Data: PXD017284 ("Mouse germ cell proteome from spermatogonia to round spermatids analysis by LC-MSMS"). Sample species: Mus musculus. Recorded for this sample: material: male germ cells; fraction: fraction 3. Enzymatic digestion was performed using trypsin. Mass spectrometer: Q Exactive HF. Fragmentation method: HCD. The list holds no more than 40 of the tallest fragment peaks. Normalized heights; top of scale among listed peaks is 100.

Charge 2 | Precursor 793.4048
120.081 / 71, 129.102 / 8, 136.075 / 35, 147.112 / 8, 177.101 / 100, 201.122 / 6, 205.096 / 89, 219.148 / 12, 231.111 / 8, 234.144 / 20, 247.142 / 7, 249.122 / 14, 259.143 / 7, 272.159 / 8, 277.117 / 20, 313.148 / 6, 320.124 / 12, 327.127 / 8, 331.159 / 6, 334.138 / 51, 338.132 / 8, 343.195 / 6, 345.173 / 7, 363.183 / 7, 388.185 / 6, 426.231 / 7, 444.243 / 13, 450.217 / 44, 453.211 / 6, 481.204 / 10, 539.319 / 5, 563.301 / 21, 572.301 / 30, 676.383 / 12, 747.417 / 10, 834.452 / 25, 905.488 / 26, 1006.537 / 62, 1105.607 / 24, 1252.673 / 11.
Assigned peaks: {"immonium F": 120.081, "y(1)-H2O": 129.102, "y(1)": 147.112, "a(2)": 177.101, "internal VT": 201.122, "b(2)": 205.096, "internal FV-CO": 219.148, "y(2)": 234.144, "internal FV": 247.142, "internal FE-CO": 249.122, "internal VTA": 272.159, "internal FE": 277.117, "internal TASA": 331.159, "b(3)": 334.138, "internal ASAL": 343.195, "y(3)-H2O": 345.173, "y(3)": 363.183, "y(9)-H2O++": 444.243, "y(4)": 450.217, "a(4)": 453.211, "b(4)": 481.204, "y(5)": 563.301, "y(6)": 676.383, "y(7)": 747.417, "y(8)": 834.452, "y(9)": 905.488, "y(10)": 1006.537, "y(11)": 1105.607, "y(12)": 1252.673}
Peptide call: GFEFVTASALISESK (firm)
Theoretical neutral mass: 1584.8035 Da | Precursor mass error: -5.4 ppm | Share of listed intensity explained: 84% | Bond coverage: 13 of 14 | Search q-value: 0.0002 | Precursor neutral mass: 1584.795 Da | Order not fixed by the main ion series: G1-F2